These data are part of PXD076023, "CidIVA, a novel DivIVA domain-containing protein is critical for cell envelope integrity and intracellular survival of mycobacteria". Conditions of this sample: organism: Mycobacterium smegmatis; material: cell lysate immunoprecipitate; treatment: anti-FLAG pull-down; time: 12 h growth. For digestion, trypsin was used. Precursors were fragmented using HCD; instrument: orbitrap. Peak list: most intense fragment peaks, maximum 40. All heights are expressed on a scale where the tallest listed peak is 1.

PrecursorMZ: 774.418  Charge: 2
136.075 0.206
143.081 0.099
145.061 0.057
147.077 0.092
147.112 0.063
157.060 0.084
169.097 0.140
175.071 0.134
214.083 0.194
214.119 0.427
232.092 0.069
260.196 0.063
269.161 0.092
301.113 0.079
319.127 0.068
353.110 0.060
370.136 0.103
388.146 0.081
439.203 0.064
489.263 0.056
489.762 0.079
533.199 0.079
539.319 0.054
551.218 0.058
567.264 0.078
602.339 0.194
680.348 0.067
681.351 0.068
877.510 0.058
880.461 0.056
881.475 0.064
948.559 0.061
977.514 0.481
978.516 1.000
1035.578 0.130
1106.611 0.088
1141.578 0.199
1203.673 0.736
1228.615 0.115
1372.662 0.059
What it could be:
- AAAMPASAEYLAILR: confident
Chemical formula: C69H114N18O20S; Theoretical neutral mass: 1546.8177 Da; Bonds covered: 7 of 14; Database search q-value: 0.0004; Order not shown by the fragments: E9-R15
Labelled peaks:
* 877.510 = y7
* 948.559 = y8
* 1035.578 = y9
* 1106.611 = y10
* 1203.673 = y11
* 602.339 = y11^2
* 143.081 = b2
* 214.119 = b3
* 136.075 = immonium Y